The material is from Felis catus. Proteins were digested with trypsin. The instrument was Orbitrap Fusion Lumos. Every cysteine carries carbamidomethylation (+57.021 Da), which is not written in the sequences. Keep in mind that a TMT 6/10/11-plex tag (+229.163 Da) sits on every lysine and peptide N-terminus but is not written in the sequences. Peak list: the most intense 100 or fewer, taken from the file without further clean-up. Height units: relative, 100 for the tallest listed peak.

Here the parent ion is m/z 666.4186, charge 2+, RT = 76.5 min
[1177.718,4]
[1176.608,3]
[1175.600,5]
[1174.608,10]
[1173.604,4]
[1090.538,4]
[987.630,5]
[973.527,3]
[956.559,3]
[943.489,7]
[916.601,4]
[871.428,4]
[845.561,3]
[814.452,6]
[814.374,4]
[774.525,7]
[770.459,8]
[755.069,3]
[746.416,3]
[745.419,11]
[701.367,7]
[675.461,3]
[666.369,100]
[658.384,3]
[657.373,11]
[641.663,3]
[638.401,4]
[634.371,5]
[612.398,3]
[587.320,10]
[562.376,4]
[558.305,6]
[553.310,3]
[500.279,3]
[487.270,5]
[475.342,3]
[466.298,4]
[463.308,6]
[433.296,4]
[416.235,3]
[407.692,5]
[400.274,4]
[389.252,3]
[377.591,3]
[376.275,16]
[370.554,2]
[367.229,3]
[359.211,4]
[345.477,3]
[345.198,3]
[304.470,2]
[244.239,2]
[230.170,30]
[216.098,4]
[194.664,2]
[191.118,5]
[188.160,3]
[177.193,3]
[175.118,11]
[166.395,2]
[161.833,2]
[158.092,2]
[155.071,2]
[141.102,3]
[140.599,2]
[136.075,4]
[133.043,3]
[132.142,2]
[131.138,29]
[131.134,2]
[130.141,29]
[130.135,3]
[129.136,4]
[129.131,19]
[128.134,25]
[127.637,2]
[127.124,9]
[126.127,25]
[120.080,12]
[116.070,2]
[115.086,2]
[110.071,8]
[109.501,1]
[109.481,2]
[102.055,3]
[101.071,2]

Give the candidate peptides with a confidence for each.
DAAAVLVSK, very strong, 99%

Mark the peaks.
intact tag (230.170); reporter (130.141); reporter (131.138); reporter (126.127); reporter (128.134); reporter (129.131); y1 (376.275); b5 (657.373); reporter (127.124); b6 (770.459); y5 (774.525); b4 (558.305); y2 (463.308); b3 (487.270); y8 (987.630); y3 (562.376); y7 (916.601); reporter (129.136); b2 (416.235); y4 (675.461); b8 (956.559); b1 (345.198); y6 (845.561); reporter (130.135); reporter (131.134); reporter 13C (132.142)

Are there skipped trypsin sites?
No.

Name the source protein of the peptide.
Tubulin-specific chaperone D (TBCD, A0ABI7WK70), residues 205 to 213.

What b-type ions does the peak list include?
b1, b2, b3, b4, b5, b6 and b8.